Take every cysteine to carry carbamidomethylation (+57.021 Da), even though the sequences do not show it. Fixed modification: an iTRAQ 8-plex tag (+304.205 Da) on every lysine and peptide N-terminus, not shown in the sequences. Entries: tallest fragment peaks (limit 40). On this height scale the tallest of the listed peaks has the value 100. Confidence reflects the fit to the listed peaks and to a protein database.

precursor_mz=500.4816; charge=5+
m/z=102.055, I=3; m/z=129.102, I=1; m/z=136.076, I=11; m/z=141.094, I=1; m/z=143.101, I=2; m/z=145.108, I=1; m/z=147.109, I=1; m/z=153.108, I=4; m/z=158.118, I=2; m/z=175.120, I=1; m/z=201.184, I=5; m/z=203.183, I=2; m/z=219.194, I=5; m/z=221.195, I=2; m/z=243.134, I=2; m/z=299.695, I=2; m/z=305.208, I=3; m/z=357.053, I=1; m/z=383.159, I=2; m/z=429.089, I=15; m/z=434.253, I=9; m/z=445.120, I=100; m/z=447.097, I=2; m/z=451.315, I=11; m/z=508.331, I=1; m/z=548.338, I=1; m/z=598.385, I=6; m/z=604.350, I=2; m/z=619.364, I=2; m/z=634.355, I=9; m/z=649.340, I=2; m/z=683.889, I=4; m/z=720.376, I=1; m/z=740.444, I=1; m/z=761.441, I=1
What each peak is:
* 451.315 = y1
* 598.385 = y2
* 299.695 = y2^2
* 761.441 = y3
* 434.253 = b1
* 649.340 = b3
* 720.376 = b4
* 634.355 = b6^2
* 683.889 = b7^2
* 619.364 = internal AKD
* 102.055 = immonium E
* 136.076 = immonium Y
* 305.208 = tag ion
ID: ESQAKDVIEEYFK, very high
Modifications: only the fixed ones
Calculated monoisotopic mass: 2497.3832 Da
Error: -4.6 ppm
Intensity explained: 28%
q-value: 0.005
Neutral mass: 2497.372 Da
Order taken from the database: S2-Q3, K5-D6, I8-E10

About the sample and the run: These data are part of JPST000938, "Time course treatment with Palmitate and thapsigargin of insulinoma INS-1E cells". Species of origin: Rattus rattus. Conditions of this sample: material: INS-1E insulinoma cells; strain: INS-1E. The protein sample was treated with trypsin for digestion. The mass spectrometer used was LTQ Orbitrap Velos, with HCD as the fragmentation method.